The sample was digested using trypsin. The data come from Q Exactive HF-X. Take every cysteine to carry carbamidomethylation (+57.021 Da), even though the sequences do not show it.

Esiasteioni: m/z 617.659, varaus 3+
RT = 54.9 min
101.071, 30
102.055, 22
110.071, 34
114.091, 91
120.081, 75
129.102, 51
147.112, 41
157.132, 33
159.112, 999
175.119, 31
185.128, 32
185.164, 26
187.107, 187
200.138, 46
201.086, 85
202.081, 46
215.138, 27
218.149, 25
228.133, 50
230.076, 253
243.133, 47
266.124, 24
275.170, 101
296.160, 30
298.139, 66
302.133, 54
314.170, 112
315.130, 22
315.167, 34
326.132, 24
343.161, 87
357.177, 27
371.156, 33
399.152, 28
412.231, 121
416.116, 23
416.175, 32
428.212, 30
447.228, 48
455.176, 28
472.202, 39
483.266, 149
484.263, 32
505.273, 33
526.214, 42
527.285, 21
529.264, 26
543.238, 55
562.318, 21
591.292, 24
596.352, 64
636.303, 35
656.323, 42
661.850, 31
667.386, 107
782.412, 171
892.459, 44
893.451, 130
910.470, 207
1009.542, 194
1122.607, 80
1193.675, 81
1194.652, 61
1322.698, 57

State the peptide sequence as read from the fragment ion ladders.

Neutral mass 1849.955 Da (precursor m/z 617.659, 3+).

In the y series, reading runs from the C-terminus and begins at water plus a proton (19.018):
y1 147.112: +128.094 = K
y2 218.149: +71.037 = A
y3 275.170: +57.021 = G
y4 412.231: +137.061 = H
y5 483.266: +71.035 = A
y6 596.352: +113.086 = L/I
y7 667.386: +71.034 = A
y8 782.412: +115.026 = D
y9 910.470: +128.058 = Q
y10 1009.542: +99.072 = V
y11 1122.607: +113.065 = L/I
y13 1322.698: +200.091 = a gap, perhaps A + E
Subtract the last y ion from the whole peptide (MH+): 528.26 = an unresolved gap

b-ion series, N-terminus onward, starting at 1.007 (a proton):
b2 187.107: +186.100 = a gap, perhaps S + V
b3 302.133: +115.026 = D
b4 416.175: +114.042 = N
b5 529.264: +113.089 = L/I

Putting the steps together: (186.100 Da)DNL(200.091 Da)LVQDALAHGAK. This is not a full sequence. L = Leu or Ile.

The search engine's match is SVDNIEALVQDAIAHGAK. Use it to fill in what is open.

Gap 186.100 -> SV (186.100)
Gap 200.091 -> EA (200.080)
Its calculated mass is 1849.953 Da, and the precursor gives 1849.955.

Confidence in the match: very strong, 99%
What each peak is: imm. Q (101.07); imm. E (102.06); imm. H (110.07); y1-H2O (129.10); y1 (147.11); int. AL-CO (157.13); a2 (159.11); int. AL (185.13); b2 (187.11); y2-H2O (200.14); int. EA (201.09); int. DN-CO (202.08); int. IE-CO (215.14); y2 (218.15); int. NI (228.13); int. DN (230.08); int. IE (243.13); int. AHG (266.12); y3 (275.17); int. IEA-H2O (296.16); b3 (302.13); int. IEA (314.17); int. QDA (315.13); int. DNI (343.16); int. NIE (357.18); b4-NH3 (399.15); y4 (412.23); b4 (416.18); int. NIEA (428.21); y9-NH3++ (447.23); int. DNIE (472.20); y5 (483.27); y10++ (505.27); b5 (529.26); y6 (596.35); y13++ (661.85); y7 (667.39); y8 (782.41); y9-H2O (892.46); y9-NH3 (893.45); y9 (910.47); y10 (1009.54); y11 (1122.61); y12 (1193.68); y13 (1322.70)